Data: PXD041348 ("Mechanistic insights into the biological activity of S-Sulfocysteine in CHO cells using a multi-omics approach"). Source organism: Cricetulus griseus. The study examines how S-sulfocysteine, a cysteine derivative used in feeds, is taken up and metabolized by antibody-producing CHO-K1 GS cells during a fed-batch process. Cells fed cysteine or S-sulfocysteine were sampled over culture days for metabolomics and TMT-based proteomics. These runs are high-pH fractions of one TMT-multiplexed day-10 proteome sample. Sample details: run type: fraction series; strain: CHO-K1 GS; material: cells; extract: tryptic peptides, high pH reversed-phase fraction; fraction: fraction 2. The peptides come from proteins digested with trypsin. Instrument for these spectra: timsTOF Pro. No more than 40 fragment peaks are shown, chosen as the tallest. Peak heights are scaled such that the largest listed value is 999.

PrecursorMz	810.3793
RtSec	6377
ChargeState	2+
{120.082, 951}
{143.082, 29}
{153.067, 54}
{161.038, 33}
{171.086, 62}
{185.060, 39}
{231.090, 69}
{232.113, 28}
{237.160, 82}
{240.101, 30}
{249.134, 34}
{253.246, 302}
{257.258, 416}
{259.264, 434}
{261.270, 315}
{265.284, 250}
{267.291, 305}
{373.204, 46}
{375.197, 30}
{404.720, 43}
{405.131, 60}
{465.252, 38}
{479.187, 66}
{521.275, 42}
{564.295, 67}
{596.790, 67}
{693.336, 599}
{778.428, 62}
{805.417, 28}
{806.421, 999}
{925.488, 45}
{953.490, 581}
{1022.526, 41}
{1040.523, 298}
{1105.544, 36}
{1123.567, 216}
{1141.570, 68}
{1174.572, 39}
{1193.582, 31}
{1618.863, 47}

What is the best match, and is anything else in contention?
[TMTpro]-GSDELFSTC[Carbamidomethyl]VSN, probability 0.99

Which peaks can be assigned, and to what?
120.08 = imm F, 479.19 = y4, 564.30 = b3, 693.34 = b4, 778.43 = a5, 806.42 = b5, 953.49 = b6, 1040.52 = b7, 1123.57 = b8-H2O, 1141.57 = b8

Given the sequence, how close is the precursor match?
Referenced to the computed m/z of 810.3807, the error is -1.8 ppm.